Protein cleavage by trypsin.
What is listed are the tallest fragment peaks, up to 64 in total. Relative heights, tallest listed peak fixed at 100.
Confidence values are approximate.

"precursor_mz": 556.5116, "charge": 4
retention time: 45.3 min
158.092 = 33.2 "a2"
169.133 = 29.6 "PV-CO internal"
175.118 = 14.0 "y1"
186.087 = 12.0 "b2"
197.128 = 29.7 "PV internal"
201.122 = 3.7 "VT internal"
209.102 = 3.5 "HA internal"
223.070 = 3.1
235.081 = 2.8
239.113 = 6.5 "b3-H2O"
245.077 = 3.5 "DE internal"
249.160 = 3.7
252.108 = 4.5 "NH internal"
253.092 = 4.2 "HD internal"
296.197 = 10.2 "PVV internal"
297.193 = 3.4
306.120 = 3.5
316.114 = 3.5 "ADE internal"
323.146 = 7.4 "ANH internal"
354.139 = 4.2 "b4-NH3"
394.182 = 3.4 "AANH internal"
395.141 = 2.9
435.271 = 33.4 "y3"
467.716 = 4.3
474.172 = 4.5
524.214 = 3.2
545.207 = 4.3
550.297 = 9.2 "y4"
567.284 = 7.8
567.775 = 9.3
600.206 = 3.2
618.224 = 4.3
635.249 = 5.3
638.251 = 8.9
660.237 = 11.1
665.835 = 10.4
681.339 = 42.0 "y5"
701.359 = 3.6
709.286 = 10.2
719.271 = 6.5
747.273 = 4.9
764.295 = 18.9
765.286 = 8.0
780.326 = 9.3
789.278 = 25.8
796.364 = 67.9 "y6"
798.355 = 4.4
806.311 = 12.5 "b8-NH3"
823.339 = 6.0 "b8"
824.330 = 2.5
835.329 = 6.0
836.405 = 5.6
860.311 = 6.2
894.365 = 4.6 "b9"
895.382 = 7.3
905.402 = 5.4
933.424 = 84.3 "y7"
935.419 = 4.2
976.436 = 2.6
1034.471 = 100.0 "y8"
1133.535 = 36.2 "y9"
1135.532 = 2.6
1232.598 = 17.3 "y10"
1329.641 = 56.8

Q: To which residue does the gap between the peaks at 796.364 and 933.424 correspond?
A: The distance between the peaks is 137.060, which fits the residue mass of histidine (H), 137.059.

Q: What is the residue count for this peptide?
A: Residue count: 20.

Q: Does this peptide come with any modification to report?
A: No, there is none to report.

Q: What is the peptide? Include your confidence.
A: NAANHADEAPVVTHDMDFLR
Probability correct: 99%

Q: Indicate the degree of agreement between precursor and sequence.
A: By calculation the m/z is 556.5116, which means an error of -0.1 ppm.